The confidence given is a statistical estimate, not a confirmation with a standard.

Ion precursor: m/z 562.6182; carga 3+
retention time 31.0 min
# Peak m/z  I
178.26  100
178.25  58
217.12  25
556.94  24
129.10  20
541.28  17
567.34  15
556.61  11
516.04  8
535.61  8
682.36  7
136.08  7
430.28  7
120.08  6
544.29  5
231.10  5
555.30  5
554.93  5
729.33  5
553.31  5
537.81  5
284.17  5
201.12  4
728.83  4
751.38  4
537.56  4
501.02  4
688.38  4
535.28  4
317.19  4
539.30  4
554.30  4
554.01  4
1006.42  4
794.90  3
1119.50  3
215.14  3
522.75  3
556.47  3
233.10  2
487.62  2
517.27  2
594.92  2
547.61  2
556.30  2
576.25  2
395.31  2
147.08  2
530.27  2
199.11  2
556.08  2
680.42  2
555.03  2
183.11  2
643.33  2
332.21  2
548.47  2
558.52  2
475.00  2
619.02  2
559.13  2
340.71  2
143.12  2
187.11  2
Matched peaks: p-17^3 at 556.94; p-64^3 at 541.28; y5 at 567.34; p-18^3 at 556.61; y4 at 430.28; y5^2 at 284.17; y3 at 317.19; b9 at 1006.42; b10 at 1119.50; y6 at 680.42; y6^2 at 340.71
Hits: {"QTDRTGEM(ox)ALHLAAR": 0.90}
Modified residues: oxidation on M8 | Theoretical neutral mass: 1684.8315 Da | Cleavages seen: 4 of 14 | Neutral mass: 1684.833 Da | Stretches of unproven order: Q1-A9, A13-R15

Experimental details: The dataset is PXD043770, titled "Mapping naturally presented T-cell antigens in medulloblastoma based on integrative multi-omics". The sample is from Homo sapiens. Sample details: material: brain tumor tissue; clinical group: medulloblastoma; extract: HLA class II immunoprecipitation (Tü39 and L243). These are peptides measured without any protease digest. Instrument: Orbitrap Fusion Lumos (fragmentation by HCD).